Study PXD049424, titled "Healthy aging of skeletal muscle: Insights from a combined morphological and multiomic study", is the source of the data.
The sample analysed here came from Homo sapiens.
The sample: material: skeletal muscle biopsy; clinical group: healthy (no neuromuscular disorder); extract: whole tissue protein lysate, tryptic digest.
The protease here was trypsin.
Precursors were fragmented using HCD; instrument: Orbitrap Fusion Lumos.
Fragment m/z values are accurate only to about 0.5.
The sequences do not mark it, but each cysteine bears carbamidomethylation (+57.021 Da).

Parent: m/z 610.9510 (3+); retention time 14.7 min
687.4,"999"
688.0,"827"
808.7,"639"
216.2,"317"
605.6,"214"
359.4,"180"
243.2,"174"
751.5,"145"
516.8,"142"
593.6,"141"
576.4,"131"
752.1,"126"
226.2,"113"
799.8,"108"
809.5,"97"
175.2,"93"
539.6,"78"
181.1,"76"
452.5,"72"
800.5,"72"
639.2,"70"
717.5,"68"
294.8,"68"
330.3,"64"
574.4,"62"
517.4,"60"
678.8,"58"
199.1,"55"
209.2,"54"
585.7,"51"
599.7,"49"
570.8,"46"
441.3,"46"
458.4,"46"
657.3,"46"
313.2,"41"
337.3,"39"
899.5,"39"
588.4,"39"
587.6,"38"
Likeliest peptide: SQNKPEDEADEWARR
Reliability: near certain
Not ruled out: -
Precursor mass error: +1.0 ppm
Bond coverage: 10 of 14
Protein: LIM domain-binding protein 3 (LDB3, O75112)
Organism: Homo sapiens
Measured neutral mass: 1829.831 Da
Residues whose order the peaks leave open: S1-Q2, A9-D10, W12-R14
Peak annotations: 175.2 [y1], 199.1 [b2-NH3], 216.2 [b2], 294.8 [y4(2+)], 313.2 [b3-NH3], 330.3 [b3], 359.4 [y5(2+)], 441.3 [b4-NH3], 452.5 [y7(2+)], 458.4 [b4], 516.8 [y8(2+)], 574.4 [y9(2+)], 588.4 [y4], 639.2 [y10(2+)], 687.4 [y11(2+)], 717.5 [y5], 751.5 [y12(2+)], 808.7 [y13(2+)]